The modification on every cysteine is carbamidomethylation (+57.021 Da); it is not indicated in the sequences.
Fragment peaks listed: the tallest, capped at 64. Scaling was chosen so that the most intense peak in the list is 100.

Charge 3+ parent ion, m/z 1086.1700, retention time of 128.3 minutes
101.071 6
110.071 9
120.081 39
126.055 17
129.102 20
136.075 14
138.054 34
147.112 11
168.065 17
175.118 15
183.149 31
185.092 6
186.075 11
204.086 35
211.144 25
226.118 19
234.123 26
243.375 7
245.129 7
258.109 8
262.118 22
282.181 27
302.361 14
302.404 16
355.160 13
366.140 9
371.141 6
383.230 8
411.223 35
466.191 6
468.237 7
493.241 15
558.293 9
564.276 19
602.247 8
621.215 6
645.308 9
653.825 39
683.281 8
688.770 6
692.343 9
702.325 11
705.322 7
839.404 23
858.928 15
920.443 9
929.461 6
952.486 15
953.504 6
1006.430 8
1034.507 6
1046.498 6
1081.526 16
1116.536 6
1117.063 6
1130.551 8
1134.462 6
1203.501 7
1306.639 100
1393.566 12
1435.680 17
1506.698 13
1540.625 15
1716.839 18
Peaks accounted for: 101.071 = Q immonium | 120.081 = F immonium | 129.102 = y1-H2O | 147.112 = y1 | 183.149 = internal PL-CO | 211.144 = internal PL | 226.118 = internal PQ | 234.123 = a2 | 245.129 = internal FP | 258.109 = internal EQ | 262.118 = b2 | 282.181 = internal PLA | 355.160 = internal EPQ | 411.223 = internal PLAE | 468.237 = y8-NH3 2+ | 493.241 = y4 | 564.276 = y5 | 621.215 = b5 | 645.308 = y11-NH3 2+ | 653.825 = y11 2+ | 688.770 = b12-NH3 2+ | 692.343 = y6 | 839.404 = y7 | 858.928 = y15 2+ | 952.486 = y8 | 953.504 = y8 isotope | 1081.526 = y9 | 1134.462 = b10 | 1306.639 = y11 | 1393.566 = b12 | 1435.680 = y12 | 1540.625 = b13 | 1716.839 = y15
Proposed peptides:
1. NFDEDAGKEQCVFPLAEPQELFQASQMK	99%
Calculated mass: 3255.4853 Da
Share of listed intensity explained: 65%
Bonds covered: 14 of 27
Source protein: Formin-2 (Fmn2, Q9JL04)

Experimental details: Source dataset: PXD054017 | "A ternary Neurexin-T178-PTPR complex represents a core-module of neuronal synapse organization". The study covers Mus musculus and Rattus norvegicus. Sample conditions: material: brain membrane fraction; treatment: none (input membranes); method: Q Exactive HF-X, HCD top25. The digest was prepared with trypsin. The spectra were recorded with HCD fragmentation.